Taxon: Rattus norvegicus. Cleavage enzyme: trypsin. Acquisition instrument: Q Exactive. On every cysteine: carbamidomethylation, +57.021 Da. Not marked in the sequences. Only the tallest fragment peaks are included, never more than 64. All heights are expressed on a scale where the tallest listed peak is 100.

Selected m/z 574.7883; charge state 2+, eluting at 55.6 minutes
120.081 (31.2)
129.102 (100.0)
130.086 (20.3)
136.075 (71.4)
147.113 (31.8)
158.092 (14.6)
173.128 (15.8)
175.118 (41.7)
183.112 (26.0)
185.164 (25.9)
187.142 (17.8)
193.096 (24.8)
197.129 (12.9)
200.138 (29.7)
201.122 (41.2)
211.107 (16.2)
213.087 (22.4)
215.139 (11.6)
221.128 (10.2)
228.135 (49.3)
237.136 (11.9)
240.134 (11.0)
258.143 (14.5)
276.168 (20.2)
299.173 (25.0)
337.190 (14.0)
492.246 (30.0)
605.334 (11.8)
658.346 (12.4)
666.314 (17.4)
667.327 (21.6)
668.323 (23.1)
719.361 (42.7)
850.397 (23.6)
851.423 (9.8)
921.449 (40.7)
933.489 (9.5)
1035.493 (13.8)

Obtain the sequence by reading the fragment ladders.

The precursor m/z of 574.7883 at charge 2+ translates to a neutral mass of 1147.562 Da.

y series, C-terminal residue first, counted from water plus a proton (19.018):
y1 175.118: +156.100 = R
y2 276.168: +101.050 = T
y4 492.246: +216.078 = a gap consistent with D + T, or E + S
y5 605.334: +113.088 = L/I
y6 719.361: +114.027 = N
y7 850.397: +131.036 = M
y8 921.449: +71.052 = A
y9 1035.493: +114.044 = N
From the last y ion to the intact peptide (MH+): 113.08 = L/I

b ladder, read from the N-terminal end, beginning with a proton (1.007):
b2 228.135: +227.128 = a gap consistent with A + R, or L/I + N, or Q + V
b3 299.173: +71.038 = A

Sequence with mass gaps: LNAMNL[216.078 Da]TR. Each L may be isoleucine.

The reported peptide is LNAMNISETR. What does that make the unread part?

216.078 Da is SE, whose residues add up to 216.075.
The whole peptide comes to 1147.566 Da, against 1147.562 measured.

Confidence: very strong
Fragment ions: [(175.118, "y1"), (276.168, "y2"), (492.246, "y4"), (605.334, "y5"), (719.361, "y6"), (850.397, "y7"), (921.449, "y8"), (1035.493, "y9"), (228.135, "b2"), (299.173, "b3"), (158.092, "y1-NH3"), (211.107, "b2-NH3"), (200.138, "a2")]